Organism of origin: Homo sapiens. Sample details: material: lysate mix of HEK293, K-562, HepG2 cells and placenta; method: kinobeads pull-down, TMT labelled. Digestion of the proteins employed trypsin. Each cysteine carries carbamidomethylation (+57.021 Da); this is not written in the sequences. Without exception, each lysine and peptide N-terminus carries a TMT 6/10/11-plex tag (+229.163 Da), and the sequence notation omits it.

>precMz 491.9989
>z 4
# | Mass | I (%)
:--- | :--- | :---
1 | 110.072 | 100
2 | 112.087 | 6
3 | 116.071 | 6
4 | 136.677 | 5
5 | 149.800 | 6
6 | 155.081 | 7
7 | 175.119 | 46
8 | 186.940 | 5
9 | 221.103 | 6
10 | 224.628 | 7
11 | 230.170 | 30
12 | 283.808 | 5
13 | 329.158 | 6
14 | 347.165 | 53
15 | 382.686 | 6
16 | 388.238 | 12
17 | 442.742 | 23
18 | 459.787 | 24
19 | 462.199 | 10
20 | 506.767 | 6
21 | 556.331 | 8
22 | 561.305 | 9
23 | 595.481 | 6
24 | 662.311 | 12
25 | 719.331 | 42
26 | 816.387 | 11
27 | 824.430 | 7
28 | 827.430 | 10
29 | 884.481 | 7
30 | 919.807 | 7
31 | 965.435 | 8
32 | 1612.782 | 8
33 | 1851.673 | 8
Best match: GTPARGDQHPGSIDGDR (99%)
Modified residues: only the fixed ones
Calculated mass: 1963.9663 Da
Matched intensity: 74%
Backbone bonds with an ion: 10 of 16
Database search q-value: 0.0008
Taxon: Homo sapiens
Precursor neutral mass: 1963.966 Da
Residues whose order the peaks leave open: G1-T2, P3-A4, R5-D7, S12-I13, G15-D16
Annotated peaks: 175.119 y1 | 347.165 y3 | 462.199 y4 | 662.311 y6 | 719.331 y7 | 816.387 y8 | 388.238 b2 | 556.331 b4 | 884.481 b7 | 442.742 b7++ | 506.767 b8++ | 329.158 y3-H2O | 155.081 int PG | 110.072 immonium H | 112.087 immonium R-NH3 | 230.170 intact tag